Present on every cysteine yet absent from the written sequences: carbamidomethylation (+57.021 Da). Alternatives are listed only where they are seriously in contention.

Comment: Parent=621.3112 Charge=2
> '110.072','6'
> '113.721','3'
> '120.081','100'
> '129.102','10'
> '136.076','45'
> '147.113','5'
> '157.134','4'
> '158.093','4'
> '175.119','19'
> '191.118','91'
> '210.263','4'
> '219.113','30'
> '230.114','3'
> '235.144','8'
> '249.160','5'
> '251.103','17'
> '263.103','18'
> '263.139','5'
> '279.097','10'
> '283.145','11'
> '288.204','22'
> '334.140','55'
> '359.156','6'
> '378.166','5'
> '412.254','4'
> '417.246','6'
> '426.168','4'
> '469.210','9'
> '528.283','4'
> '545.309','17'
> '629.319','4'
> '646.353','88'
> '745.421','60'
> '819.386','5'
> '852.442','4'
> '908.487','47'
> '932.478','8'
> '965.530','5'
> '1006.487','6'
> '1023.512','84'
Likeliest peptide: AFDYVTQEIR - high, 99%
PTMs: none
Chemical formula: C56H84N14O18
Cleavages seen: 8 of 9
Taxon: Clostridioides difficile
Observed mass: 1240.608 Da
Fragment matches:
120.081	immonium F
136.076	immonium Y
158.093	y1-NH3
175.119	y1
191.118	a2
219.113	b2
230.114	int. TQ
235.144	int. YV-CO
251.103	int. DY-CO
263.103	int. FD
263.139	int. YV
279.097	int. DY
288.204	y2
334.140	b3
359.156	int. TQE
378.166	int. DYV
417.246	y3
426.168	int. FDY
528.283	y4-NH3
545.309	y4
646.353	y5
745.421	y6
908.487	y7
1006.487	y8-NH3
1023.512	y8

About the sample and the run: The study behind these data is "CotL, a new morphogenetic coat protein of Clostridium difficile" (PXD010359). The sample is from Clostridioides difficile 630. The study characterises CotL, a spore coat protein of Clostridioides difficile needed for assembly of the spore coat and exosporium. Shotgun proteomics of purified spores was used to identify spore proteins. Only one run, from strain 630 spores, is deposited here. Experimental condition: strain: 630; material: spores; extract: total spore proteins, urea 8 M. Enzyme: trypsin. MS2 spectra: HCD, acquired on Q Exactive HF.